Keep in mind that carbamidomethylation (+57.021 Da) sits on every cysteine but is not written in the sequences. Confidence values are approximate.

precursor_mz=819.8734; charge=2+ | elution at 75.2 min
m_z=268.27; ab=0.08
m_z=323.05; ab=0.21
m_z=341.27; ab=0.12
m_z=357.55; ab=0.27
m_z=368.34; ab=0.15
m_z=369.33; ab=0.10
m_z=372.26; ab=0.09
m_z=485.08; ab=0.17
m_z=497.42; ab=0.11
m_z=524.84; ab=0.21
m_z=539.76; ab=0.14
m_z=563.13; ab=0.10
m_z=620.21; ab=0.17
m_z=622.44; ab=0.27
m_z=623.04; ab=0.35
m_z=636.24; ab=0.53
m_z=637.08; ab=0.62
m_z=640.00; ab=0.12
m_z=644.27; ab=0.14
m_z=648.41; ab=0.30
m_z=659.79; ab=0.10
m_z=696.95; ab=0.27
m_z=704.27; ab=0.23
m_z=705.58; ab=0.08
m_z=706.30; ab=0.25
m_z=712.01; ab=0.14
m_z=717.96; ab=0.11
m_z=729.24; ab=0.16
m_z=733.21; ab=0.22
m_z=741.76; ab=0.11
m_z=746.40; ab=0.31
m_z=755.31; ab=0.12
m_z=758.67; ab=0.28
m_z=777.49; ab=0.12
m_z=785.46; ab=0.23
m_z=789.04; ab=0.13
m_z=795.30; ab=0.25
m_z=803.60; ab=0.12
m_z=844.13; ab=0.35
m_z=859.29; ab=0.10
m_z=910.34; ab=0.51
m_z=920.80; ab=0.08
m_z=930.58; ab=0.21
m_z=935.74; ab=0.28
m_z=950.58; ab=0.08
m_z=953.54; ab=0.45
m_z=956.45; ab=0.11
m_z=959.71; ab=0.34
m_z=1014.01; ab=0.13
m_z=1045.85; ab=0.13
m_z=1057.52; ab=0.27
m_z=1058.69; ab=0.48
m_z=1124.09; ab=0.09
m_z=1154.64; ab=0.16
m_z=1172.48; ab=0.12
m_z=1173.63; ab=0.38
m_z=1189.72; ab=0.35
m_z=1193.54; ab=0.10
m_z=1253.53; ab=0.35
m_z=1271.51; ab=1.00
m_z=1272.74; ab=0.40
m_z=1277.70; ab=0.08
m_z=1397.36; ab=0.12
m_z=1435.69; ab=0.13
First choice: IQDKYFDFDVYGE (99%)
Molecular formula: C77H103N15O25; Theoretical neutral mass: 1637.7250 Da; Mass error: +4.4 ppm; Share of listed intensity explained: 34%; Cleavages seen: 10 of 12; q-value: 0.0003; Residues whose order the peaks leave open: I1-Q2, D3-K4
Annotation: 485.08: b4, 620.21: a5, 636.24: b10^2, 648.41: b5, 717.96: b11^2, 729.24: y6, 746.40: b12^2, 795.30: b6, 844.13: y7, 910.34: b7, 1057.52: b8, 1154.64: y9 or b9-H2O, 1172.48: b9, 1253.53: b10-H2O, 1271.51: b10, 1397.36: y11

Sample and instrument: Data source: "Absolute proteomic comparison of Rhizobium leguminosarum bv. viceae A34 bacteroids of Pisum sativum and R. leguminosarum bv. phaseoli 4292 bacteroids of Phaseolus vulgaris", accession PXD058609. The sample: material: root nodule bacteroids. The enzyme used for digestion was trypsin. Fragmentation by CID; spectra measured on LTQ Orbitrap. Low-resolution MS/MS; allow 0.5 m/z on fragment masses.